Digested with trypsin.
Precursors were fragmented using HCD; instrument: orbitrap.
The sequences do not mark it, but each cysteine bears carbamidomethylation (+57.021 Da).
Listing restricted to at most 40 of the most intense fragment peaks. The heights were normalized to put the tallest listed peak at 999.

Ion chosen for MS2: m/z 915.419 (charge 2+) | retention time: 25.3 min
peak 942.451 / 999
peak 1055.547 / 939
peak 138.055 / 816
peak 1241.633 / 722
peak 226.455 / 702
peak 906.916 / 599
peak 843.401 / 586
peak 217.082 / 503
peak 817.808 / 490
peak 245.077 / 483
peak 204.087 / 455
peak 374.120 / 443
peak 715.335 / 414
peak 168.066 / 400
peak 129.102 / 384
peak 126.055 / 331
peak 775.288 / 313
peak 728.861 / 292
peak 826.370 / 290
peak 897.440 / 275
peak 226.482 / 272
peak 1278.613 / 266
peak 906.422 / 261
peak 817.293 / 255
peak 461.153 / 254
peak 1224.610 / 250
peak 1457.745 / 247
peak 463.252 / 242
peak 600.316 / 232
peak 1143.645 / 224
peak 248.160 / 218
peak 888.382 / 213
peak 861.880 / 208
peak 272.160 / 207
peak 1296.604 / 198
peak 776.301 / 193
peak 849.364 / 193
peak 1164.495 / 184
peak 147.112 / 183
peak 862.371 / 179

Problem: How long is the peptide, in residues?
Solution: Number of residues: 15.

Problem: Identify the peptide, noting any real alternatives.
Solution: DEESQWLVQDHSQTK
Probability correct: 99%

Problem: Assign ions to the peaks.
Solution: y1 (147.112), y2 (248.160), y4 (463.252), y5 (600.316), y6 (715.335), y7 (843.401), y8 (942.451), y9 (1055.547), y10 (1241.633), y12(2+) (728.861), b2 (245.077), b3 (374.120), b4 (461.153), b6 (775.288), b7 (888.382), y1-H2O (129.102), y7-NH3 (826.370), y10-NH3 (1224.610), a2 (217.082), p-H2O(2+) (906.422), p-NH3(2+) (906.916)

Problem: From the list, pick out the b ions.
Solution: b2, b3, b4, b6 and b7.

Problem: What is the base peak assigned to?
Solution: What appears at m/z 942.451 is y8, namely the last 8 residues (VQDHSQTK), charge 1+.

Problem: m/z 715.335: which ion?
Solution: You are looking at y6 at m/z 715.335, which corresponds to the last 6 residues (DHSQTK), charge 1+.